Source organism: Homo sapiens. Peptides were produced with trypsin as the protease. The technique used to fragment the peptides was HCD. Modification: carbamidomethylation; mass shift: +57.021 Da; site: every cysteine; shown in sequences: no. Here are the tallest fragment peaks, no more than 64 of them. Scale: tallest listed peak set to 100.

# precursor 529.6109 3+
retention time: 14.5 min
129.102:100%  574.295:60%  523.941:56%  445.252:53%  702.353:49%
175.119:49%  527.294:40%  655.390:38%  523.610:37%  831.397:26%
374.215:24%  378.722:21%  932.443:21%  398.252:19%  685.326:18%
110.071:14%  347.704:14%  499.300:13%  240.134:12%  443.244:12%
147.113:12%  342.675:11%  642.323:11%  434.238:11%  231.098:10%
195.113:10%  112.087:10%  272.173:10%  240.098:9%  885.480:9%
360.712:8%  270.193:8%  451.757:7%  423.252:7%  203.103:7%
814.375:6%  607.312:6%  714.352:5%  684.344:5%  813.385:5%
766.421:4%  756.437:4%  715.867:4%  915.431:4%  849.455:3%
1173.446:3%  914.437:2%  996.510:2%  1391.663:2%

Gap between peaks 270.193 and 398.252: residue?
Difference 128.059, in line with glutamine (Q) (residue mass 128.059).

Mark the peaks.
m/z 175.12: y1
m/z 374.22: y3
m/z 445.25: y4
m/z 574.30: y5
m/z 702.35: y6
m/z 831.40: y7
m/z 932.44: y8
m/z 715.87: y12++
m/z 270.19: b2
m/z 398.25: b3
m/z 527.29: b4
m/z 655.39: b5
m/z 756.44: b6
m/z 378.72: b6++
m/z 885.48: b7
m/z 443.24: b7++
m/z 607.31: b10++
m/z 684.34: y6-H2O
m/z 685.33: y6-NH3
m/z 342.68: y6-H2O++
m/z 813.39: y7-H2O
m/z 814.38: y7-NH3
m/z 914.44: y8-H2O
m/z 434.24: b7-H2O++
m/z 996.51: b8-NH3
m/z 499.30: a4
m/z 523.61: parent-H2O+++
m/z 523.94: parent-NH3+++
m/z 203.10: internal TE-CO
m/z 231.10: internal TE
m/z 112.09: R-NH3 immonium

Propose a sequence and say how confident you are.
RLQEKTEQEAAQR 0.99

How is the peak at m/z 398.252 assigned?
You are looking at b3 at m/z 398.252, which corresponds to the first 3 residues (RLQ), charge 1+.

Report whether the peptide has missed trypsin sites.
Missed cleavages: 2; C-terminal to R1 and K5.